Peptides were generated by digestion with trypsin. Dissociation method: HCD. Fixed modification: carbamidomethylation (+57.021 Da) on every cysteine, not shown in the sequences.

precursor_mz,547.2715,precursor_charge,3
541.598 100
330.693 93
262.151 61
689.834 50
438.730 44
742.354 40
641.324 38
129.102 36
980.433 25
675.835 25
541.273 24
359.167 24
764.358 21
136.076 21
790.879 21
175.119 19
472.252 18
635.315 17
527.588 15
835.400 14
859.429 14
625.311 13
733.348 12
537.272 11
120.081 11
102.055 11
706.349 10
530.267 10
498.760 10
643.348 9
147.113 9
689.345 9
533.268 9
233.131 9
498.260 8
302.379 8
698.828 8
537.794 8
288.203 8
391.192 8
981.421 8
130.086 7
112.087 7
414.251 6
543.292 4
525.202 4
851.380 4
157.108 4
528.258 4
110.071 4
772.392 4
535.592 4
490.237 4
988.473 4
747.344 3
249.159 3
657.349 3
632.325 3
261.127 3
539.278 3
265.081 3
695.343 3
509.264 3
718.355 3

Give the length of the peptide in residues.
Length: 13 residues.

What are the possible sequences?
RSDLYESELRESR
Estimated confidence: 99%

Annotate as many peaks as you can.
  175.119 y1
  262.151 y2
  391.192 y3
  330.693 y5²⁺
  438.730 y7²⁺
  641.324 y10²⁺
  742.354 y12²⁺
  359.167 b3
  472.252 b4
  635.315 b5
  764.358 b6
  980.433 b8
  625.311 b10²⁺
  689.834 b11²⁺
  733.348 b12²⁺
  157.108 y1-H2O
  530.267 y4-NH3
  643.348 y5-NH3
  772.392 y6-NH3
  859.429 y7-NH3
  988.473 y8-NH3
  632.325 y10-H2O²⁺
  541.273 prec-H2O³⁺
  541.598 prec-NH3³⁺
  102.055 Imm-E
  112.087 Imm-R-NH3
  136.076 Imm-Y

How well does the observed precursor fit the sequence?
Error -2.1 ppm vs. calculated m/z 547.2727.

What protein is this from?
Citron Rho-interacting kinase (CIT, O14578), residues 581 to 593.